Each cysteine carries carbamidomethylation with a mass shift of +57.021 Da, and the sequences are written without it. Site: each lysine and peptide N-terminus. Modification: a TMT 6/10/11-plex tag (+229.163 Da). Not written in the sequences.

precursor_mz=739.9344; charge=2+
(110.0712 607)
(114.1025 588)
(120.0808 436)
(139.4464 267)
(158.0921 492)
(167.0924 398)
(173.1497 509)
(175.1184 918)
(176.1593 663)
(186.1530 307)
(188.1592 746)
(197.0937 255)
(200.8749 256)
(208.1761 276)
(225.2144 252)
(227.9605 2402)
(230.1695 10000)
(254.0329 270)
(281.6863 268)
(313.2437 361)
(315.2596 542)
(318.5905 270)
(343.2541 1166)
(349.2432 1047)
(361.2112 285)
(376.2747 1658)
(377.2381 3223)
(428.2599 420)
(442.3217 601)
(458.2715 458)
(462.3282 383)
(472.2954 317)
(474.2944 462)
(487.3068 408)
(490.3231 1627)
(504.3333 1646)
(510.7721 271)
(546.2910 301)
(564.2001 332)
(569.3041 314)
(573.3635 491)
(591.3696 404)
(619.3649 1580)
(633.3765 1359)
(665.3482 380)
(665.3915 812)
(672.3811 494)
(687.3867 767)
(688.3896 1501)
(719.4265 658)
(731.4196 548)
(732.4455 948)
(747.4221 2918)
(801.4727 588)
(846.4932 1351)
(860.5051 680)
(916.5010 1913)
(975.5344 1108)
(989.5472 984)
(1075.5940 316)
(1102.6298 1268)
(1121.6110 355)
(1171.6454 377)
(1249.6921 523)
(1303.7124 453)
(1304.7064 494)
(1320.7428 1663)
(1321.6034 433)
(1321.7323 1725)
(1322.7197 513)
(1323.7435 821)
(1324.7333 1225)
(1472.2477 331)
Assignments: y1 at 376.27, y2 at 504.33, y3 at 633.38, y4 at 732.45, y5 at 860.51, y6 at 989.55, y7 at 1102.63, b1 at 377.24, b2 at 490.32, b3 at 619.36, b4 at 747.42, b5 at 846.49, b6 at 975.53, y2-NH3 at 487.31, a1 at 349.24, a2 at 462.33, a3 at 591.37, a4 at 719.43, p-NH3²⁺ at 731.42, F immonium at 120.08, whole tag at 230.17
Best hit: FLEQVEQK 99%
PTMs: only the fixed ones
Formula: C62[13C]8H113N13[15N]2O19
Calculated monoisotopic mass: 1477.8546 Da
Precursor error: -0.3 ppm
Bonds covered: 7 of 7
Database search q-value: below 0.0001
Protein's organism: Drosophila melanogaster
Stretches of unproven order: none

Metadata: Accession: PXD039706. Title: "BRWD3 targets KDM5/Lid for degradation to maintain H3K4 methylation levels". Taxon: Drosophila melanogaster. Sample conditions: material: embryos; time: 18-24 h after egg laying; extract: anti-HA immunoprecipitation; mixed conditions: BRWD3-HA IP and Oregon-R control IP, 3 replicates each. Peptides were produced with trypsin as the protease. Spectra were recorded on Orbitrap Fusion using HCD fragmentation.